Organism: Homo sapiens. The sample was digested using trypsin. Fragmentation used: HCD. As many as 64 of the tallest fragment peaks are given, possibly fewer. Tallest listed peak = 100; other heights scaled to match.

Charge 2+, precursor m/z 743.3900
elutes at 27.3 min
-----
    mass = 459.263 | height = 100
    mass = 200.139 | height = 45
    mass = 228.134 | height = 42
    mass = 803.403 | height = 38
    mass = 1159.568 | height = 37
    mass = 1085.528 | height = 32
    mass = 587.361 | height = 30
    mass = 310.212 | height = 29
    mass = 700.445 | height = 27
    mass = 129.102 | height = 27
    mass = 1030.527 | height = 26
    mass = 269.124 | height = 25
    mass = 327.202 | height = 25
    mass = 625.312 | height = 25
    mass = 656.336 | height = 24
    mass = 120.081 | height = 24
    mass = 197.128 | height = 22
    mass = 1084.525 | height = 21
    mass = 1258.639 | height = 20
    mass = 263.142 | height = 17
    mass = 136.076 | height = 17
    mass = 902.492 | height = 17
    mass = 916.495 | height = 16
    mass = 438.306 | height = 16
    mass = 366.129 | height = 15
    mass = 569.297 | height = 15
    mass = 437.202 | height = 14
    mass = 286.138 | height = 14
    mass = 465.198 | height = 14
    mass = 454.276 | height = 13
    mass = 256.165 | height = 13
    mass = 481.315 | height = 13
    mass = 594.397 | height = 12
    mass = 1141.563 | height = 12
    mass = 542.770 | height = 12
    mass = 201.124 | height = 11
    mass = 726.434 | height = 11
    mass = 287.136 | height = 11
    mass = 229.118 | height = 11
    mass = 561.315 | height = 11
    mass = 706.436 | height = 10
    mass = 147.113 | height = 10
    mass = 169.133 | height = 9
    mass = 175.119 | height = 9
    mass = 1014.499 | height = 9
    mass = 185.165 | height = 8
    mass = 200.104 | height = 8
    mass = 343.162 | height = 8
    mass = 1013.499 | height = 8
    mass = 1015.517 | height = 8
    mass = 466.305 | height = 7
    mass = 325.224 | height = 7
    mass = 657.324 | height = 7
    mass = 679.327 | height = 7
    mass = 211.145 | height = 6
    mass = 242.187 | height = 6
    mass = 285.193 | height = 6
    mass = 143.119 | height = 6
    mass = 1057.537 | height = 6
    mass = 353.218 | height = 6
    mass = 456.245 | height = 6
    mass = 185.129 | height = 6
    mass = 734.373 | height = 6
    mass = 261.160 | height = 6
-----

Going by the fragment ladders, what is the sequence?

Taking the precursor at m/z 743.3900 with its charge of 2+, we get a neutral mass of 1484.765 Da.

y series, reading in from the C-terminus, initial value water plus a proton (19.018):
y1 147.113: +128.095 = K
y ion 454.276: +307.163 = a gap (residues unknown)
y ion 569.297: +115.021 = tentatively D
y ion 656.336: +87.039 = S
y ion 803.403: +147.067 = F
y ion 916.495: +113.092 = L/I
y ion 1030.527: +114.032 = N
y ion 1159.568: +129.041 = E
y ion 1258.639: +99.071 = V
Step from the last y ion to MH+: 227.13 = possibly A + R, or L/I + N, or Q + V (order not shown)

Series: b; read from: N-terminus; start: a proton (1.007):
b2 228.134: +227.127 = possibly A + R, or L/I + N, or Q + V (order not shown)
b3 327.202: +99.068 = V
b4 456.245: +129.043 = E

That gives (227.127 Da)VENLFS(115.021 Da)(307.163 Da)K; these steps do not settle the rest. Mass does not tell L from I, so L stands for either.

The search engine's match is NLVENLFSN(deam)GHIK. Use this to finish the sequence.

227.127: NL, 227.127 by calculation
115.021: N(deam), 115.027 by calculation
307.163: GHI, 307.164 by calculation
Calculated mass 1484.762 Da; observed 1484.765 Da.

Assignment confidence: 99%
Annotated peaks:
- imm F, 120.081
- y1-H2O, 129.102
- y1, 147.113
- a2, 200.139
- b2, 228.134
- y2-H2O, 242.187
- b3, 327.202
- internal VEN, 343.162
- y4, 454.276
- b4, 456.245
- y5, 569.297
- y6, 656.336
- y7, 803.403
- y8, 916.495
- y9-NH3, 1013.499
- y9-NH3 M+1, 1014.499
- y9, 1030.527
- y10-H2O, 1141.563
- y10, 1159.568
- y11, 1258.639